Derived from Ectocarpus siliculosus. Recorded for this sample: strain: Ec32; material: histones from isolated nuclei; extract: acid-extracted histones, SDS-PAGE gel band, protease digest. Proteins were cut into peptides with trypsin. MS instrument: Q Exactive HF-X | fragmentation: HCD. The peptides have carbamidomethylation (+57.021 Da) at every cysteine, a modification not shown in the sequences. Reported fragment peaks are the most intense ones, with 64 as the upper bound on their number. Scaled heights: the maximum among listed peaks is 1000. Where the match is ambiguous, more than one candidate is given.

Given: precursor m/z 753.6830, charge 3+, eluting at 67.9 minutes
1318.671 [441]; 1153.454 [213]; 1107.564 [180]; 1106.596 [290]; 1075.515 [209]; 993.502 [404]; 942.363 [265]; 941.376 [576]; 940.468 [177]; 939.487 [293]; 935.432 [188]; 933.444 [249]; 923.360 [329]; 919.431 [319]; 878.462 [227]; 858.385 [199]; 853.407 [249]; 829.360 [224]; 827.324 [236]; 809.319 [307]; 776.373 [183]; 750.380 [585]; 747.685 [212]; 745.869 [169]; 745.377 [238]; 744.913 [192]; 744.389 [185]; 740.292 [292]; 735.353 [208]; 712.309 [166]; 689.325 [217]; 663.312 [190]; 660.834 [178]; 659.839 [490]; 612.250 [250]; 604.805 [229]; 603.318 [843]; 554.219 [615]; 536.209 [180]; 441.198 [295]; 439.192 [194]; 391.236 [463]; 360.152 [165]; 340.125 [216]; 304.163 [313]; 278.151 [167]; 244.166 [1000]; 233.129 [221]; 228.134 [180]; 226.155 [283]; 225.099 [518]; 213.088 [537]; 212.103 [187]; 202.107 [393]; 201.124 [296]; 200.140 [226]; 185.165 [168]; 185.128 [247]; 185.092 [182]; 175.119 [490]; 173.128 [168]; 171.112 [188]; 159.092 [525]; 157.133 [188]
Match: HSDVDWSNPDLDKFPDFPK, very strong, 99%
Molecular formula: C103H143N25O33; Precursor mass error: -0.4 ppm; Bonds covered: 14 of 18; Protein match: Hypoxia-inducible factor 1 alpha inhibitor (Hypoxia-inducible factor asparagine hydroxylase) (Esi_0153_0005, D7FL26); Protein's organism: Ectocarpus siliculosus; Observed mass: 2258.027 Da; Order not fixed by the main ion series: H1-S2, P9-D10, P15-D16, P18-K19
Peak identities: 244.17 = y2 | 603.32 = y5 | 554.22 = b5 | 750.38 = y6 | 941.38 = b8 | 213.09 = PD internal | 159.09 = imm(W) | 225.10 = b2 | 659.84 = y11++ | 391.24 = y3 | 1318.67 = y11 | 993.50 = y8 | 923.36 = b8-H2O | 809.32 = b7-H2O | 441.20 = PDLD internal | 740.29 = b6 | 1106.60 = y9 | 226.16 = y2-H2O | 853.41 = y14++ | 827.32 = b7 | 878.46 = y7 | 340.13 = b3 | 1153.45 = b10 | 747.69 = p-H2O+++ | 439.19 = b4 | 212.10 = NP internal | 185.09 = PD-CO internal | 536.21 = b5-H2O | 712.31 = a6 | 360.15 = FPD internal